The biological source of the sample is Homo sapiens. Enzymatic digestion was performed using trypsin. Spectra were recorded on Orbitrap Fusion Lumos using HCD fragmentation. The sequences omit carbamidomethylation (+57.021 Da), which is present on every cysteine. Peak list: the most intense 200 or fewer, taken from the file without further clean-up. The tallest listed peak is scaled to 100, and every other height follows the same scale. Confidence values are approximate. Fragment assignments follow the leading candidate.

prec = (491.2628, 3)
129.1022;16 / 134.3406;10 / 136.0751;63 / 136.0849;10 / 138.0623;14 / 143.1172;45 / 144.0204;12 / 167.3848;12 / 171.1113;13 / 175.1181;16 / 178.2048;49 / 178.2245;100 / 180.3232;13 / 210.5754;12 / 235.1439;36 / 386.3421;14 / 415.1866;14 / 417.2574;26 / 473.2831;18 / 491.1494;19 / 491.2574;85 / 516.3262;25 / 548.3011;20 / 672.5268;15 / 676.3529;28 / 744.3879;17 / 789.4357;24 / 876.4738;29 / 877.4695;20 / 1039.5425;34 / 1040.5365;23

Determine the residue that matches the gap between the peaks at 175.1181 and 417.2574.
The match is lysine (K) with a diglycine remnant of ubiquitin: gap 242.1393, residue mass 242.1379.

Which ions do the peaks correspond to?
175.1181 y1 +R | 417.2574 y2 +K(gg) | 548.3011 y3 +M | 676.3529 y4 +Q | 789.4357 y5 +L | 876.4738 y6 +S | 1039.5425 y7 +Y | 171.1113 b2 +GL | 143.1172 a2 | 136.0751 imm(Y) | 877.4695 y6 13C

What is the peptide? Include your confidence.
GLYVYSLQMK(gg)R
Reliability: 99%

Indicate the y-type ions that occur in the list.
y1, y2, y3, y4, y5, y6 and y7.

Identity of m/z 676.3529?
The peak at m/z 676.3529 is the ion y4, which here means the last 4 residues (QMKR), charge 1+.

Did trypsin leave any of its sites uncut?
The peptide contains none.